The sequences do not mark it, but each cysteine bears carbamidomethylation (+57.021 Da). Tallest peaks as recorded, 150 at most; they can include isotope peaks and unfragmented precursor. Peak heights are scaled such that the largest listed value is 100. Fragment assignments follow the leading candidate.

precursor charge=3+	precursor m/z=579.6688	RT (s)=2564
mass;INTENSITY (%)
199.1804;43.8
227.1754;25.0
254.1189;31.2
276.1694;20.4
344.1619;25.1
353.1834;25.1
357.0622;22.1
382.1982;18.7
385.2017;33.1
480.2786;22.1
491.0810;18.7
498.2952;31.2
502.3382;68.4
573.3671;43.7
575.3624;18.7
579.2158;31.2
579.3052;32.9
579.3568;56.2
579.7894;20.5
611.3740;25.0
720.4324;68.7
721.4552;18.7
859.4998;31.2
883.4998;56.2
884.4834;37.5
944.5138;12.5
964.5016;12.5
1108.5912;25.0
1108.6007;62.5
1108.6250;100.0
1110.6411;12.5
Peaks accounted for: 276.1694 = y2 +TR, 502.3382 = y4 +LI, 573.3671 = y5 +A, 720.4324 = y6 +F, 883.4998 = y7 +Y, 1108.6250 = y9 +PQ, 227.1754 = b2 +IL, 498.2952 = b5-H2O, 611.3740 = b6-H2O, 199.1804 = a2
Match: ILTSTIPQYFALITR (very high, 99%)
Mods: none
Molecular formula: C82H133N19O22
Calculated mass: 1735.9873 Da
Precursor mass error: -1.5 ppm
Cleavages seen: 7 of 14
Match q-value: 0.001
Neutral mass: 1735.985 Da
Residues whose order the peaks leave open: T3-I6, P7-Q8, T14-R15

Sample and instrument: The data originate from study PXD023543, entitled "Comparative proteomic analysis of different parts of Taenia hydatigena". The sample derives from Taenia hydatigena. The digestion used trypsin. Analysis was carried out on TripleTOF 5600.